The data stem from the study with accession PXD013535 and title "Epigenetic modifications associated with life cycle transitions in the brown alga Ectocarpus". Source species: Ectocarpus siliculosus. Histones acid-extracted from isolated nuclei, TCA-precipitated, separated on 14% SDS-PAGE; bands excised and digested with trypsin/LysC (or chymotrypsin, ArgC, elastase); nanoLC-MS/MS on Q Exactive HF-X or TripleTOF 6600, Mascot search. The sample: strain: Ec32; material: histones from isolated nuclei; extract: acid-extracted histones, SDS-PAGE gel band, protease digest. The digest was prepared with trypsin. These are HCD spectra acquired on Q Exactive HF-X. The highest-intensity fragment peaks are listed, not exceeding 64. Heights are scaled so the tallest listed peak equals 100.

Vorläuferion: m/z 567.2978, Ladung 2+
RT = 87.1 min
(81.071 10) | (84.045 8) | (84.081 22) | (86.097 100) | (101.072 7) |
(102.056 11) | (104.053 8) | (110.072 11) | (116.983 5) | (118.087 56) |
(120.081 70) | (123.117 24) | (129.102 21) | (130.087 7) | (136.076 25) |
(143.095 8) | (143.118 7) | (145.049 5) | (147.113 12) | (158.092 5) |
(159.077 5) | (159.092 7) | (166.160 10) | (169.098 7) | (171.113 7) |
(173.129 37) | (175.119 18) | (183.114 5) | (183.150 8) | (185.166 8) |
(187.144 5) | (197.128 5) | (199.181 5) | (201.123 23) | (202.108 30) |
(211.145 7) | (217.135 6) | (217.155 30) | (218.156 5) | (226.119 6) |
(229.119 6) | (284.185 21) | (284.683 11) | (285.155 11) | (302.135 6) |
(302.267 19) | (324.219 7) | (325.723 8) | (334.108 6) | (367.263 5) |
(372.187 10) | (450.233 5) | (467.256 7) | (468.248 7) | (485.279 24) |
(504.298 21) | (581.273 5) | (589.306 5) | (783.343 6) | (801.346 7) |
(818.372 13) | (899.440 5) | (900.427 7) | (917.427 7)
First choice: SIGNIMSDVVV
Match probability: 0.99
Also possible: none close
Modified residues: none
Calculated monoisotopic mass: 1132.5798 Da
Mass error: +1.1 ppm
Protein match: pyruvate dehydrogenase (acetyl-transferring) (Pyruvate, D7FIP4)
Measured neutral mass: 1132.581 Da
Order not fixed by the main ion series: S1-I2, G3-N4, M6-D8
Annotated peaks: y1 = 118.09; y2 = 217.16; b2 = 201.12; b4 = 372.19; b5 = 485.28; b8 = 818.37; b2-18 = 183.11; b5-18 = 467.26; b5-17 = 468.25; b8-17 = 801.35; b9-18 = 899.44; b9-17 = 900.43; a2 = 173.13; IGN internal = 285.16; SDV internal = 302.14; MSD internal = 334.11; imm L/I = 86.10; imm M = 104.05